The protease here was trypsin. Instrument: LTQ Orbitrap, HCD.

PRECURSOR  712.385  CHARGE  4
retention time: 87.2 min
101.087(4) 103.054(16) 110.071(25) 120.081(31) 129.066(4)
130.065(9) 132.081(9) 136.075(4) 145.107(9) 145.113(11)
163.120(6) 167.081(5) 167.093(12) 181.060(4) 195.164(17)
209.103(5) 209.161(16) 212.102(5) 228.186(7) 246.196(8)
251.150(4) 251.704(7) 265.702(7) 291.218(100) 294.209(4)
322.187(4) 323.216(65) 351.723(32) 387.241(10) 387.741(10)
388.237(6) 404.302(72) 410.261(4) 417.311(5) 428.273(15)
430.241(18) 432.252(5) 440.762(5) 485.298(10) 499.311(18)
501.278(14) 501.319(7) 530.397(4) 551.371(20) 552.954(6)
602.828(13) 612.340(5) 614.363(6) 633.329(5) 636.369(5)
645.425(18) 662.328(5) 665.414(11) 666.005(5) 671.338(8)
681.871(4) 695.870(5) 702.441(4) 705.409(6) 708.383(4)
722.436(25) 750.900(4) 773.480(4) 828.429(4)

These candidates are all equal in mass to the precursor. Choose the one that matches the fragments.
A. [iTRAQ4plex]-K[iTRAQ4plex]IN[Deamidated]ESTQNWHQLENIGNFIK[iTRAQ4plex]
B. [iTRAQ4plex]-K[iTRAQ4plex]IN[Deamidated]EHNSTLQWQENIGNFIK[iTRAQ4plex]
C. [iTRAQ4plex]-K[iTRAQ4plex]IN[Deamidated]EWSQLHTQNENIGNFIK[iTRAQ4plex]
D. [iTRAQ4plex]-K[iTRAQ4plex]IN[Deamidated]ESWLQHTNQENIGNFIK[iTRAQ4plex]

Selected: A, [iTRAQ4plex]-K[iTRAQ4plex]IN[Deamidated]ESTQNWHQLENIGNFIK[iTRAQ4plex]. For the b and y ions, the match counts are 17 for A, 14 for B, 14 for C and 14 for D.

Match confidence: strong
Alternatives: [iTRAQ4plex]-K[iTRAQ4plex]INESTQN[Deamidated]WHQLENIGNFIK[iTRAQ4plex], very weak
Interpreted peaks, taking the likeliest candidate:
- imm(H), 110.071
- imm(F), 120.081
- b1²⁺, 209.161
- b2²⁺, 265.702
- y1, 291.218
- b3²⁺, 323.216
- b4²⁺, 387.741
- y2, 404.302
- b1, 417.311
- b2, 530.397
- y3, 551.371
- b8²⁺, 602.828
- b13³⁺, 633.329
- b3, 645.425
- y4, 665.414
- b14³⁺, 671.338
- b9²⁺, 695.870
- y5-NH3, 705.409
- y5, 722.436
- b11²⁺, 828.429